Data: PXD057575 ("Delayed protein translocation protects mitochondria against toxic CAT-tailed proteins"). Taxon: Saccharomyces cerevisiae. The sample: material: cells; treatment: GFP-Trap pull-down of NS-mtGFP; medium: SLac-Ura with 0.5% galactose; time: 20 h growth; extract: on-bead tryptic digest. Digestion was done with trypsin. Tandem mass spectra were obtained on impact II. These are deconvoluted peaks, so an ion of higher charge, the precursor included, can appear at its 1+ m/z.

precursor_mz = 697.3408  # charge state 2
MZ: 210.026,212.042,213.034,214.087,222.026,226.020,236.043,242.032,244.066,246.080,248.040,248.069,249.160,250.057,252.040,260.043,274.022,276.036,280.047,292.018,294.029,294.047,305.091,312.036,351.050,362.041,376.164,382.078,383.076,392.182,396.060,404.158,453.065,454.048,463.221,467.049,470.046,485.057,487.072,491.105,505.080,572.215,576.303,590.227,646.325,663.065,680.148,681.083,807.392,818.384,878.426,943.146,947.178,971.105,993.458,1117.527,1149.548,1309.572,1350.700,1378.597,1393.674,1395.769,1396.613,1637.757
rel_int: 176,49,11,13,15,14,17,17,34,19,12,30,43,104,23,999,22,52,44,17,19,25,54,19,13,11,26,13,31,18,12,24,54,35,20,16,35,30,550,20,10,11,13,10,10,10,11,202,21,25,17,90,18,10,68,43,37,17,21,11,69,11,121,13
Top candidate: YIDAINQENWK
Probability correct: 0.90
Chemical formula: C63H92N16O20 | Theoretical neutral mass: 1392.6674 Da | Intensity explained: 6% | Backbone bonds with an ion: 4 of 10 | Source protein: Bifunctional protein GAL10 (GAL10, P04397) | Location: 669-679 | Taxon: Saccharomyces cerevisiae | Residues whose order the peaks leave open: Y1-I2, N6-K11
Matched peaks:
a2+: 249.160
b3+: 392.182
b4+: 463.221
b5+: 576.303
y6+: 818.384
y9+: 1117.527
p+: 1393.674